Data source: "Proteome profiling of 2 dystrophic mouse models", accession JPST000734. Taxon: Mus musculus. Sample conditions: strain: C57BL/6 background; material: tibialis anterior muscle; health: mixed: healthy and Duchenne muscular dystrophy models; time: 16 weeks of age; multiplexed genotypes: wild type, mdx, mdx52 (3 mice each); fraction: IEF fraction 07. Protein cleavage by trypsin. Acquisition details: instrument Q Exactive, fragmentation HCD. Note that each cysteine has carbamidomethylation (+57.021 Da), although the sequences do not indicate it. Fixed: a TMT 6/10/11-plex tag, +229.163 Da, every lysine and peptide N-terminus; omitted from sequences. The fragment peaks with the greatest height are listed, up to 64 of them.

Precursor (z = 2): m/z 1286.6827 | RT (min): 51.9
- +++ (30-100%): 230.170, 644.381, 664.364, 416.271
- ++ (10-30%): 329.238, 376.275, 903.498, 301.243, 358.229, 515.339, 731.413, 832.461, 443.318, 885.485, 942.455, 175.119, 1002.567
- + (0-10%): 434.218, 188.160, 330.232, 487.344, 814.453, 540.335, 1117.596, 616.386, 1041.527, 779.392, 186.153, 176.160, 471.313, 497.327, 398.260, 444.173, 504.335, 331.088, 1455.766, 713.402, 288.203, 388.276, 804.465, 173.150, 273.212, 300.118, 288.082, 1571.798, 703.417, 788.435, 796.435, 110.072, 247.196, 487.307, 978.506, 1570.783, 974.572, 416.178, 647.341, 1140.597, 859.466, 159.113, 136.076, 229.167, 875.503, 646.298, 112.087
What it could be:
* VSVESTAVN[Deamidated]TTLVVYDCQK, firm, 99%
Chemical formula: C106[13C]8H188N24[15N]2O38S | Monoisotopic mass: 2571.3508 Da | Precursor mass error: +0.0 ppm | Matched intensity: 75% | Protein match: Titin (Ttn, A2ASS6) | Residues whose order the peaks leave open: T10-L12
Peak assignments: Imm-Y at 136.076, intact tag at 230.170, a1 at 301.243, b1 at 329.238, y1 at 376.275, a2 at 388.276, b2-H2O at 398.260, b2 at 416.271, y2-NH3 at 487.307, a3 at 487.344, b3-H2O at 497.327, y2 at 504.335, b3 at 515.339, a4 at 616.386, b4 at 644.381, y3-NH3 at 647.341, y3 at 664.364, a5 at 703.417, b5-H2O at 713.402, b5 at 731.413, y4 at 779.392, a6 at 804.465, b6-H2O at 814.453, b6 at 832.461, a7 at 875.503, b7-H2O at 885.485, b7 at 903.498, y5 at 942.455, a8 at 974.572, b8 at 1002.567, y6 at 1041.527, b9 at 1117.596, y7 at 1140.597, y10 at 1455.766